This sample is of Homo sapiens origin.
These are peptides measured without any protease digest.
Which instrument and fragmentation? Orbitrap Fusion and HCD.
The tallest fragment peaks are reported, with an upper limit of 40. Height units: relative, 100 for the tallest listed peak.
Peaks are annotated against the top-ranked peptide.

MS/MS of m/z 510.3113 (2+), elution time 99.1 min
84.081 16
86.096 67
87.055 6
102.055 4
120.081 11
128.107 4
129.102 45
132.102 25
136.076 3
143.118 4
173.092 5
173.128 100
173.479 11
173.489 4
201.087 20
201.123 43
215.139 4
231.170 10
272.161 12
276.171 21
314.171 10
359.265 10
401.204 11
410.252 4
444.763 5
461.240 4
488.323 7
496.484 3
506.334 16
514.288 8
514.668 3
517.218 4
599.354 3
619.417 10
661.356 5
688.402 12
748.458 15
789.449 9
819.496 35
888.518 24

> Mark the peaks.
132.102 = y1 +L; 231.170 = y2 +V; 359.265 = y3 +K; 506.334 = y4 +F; 619.417 = y5 +I; 748.458 = y6 +E; 819.496 = y7 +A; 410.252 = y7^2; 201.123 = b2 +SL; 272.161 = b3 +A; 401.204 = b4 +E; 514.288 = b5 +I; 661.356 = b6 +F; 789.449 = b7 +K; 888.518 = b8 +V; 444.763 = b8^2; 488.323 = y4-H2O; 173.128 = a2; 173.092 = internal AE-CO; 201.087 = internal AE; 276.171 = internal FK; 314.171 = internal LAE; 461.240 = internal AEIF; 84.081 = imm K-NH3; 86.096 = imm L/I; 102.055 = imm E; 120.081 = imm F

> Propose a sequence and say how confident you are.
SLAEIFKVL - secure, 99%

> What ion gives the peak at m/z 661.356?
The signal at m/z 661.356 is annotated b6: the first 6 residues (SLAEIF), charge 1+.

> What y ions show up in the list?
y1, y2, y3, y4, y5, y6 and y7.